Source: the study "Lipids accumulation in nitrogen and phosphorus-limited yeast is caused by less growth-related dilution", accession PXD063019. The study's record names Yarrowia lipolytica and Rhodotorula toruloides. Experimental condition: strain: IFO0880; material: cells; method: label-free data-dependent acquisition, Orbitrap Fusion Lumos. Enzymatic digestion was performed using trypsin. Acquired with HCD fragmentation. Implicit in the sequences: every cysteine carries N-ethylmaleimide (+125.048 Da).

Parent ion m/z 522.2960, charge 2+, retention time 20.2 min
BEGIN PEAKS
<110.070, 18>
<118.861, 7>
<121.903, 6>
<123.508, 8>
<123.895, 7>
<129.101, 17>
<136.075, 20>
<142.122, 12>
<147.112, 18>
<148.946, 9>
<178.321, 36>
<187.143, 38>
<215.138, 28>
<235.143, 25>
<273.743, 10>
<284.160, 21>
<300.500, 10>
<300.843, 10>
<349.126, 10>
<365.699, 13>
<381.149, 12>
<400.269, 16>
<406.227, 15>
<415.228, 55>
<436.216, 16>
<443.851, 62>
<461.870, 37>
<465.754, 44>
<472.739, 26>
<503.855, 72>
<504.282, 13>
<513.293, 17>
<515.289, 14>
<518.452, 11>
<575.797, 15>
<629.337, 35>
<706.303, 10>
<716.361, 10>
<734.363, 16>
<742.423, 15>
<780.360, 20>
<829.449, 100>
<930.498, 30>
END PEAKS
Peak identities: 129.101 y1-H2O, 147.112 y1, 187.143 a2, 215.138 b2, 284.160 b3-H2O, 400.269 y3, 406.227 y7-H2O++, 415.228 y7++, 465.754 y8++, 513.293 parent-H2O++, 515.289 y4, 629.337 y5, 742.423 y6, 829.449 y7, 930.498 y8
Call: LTSLNDRPK
Confidence in the match: 99%
Elemental formula: C44H78N14O15
Backbone bonds with an ion: 7 of 8
Observed mass: 1042.577 Da
Order not fixed by the main ion series: R7-P8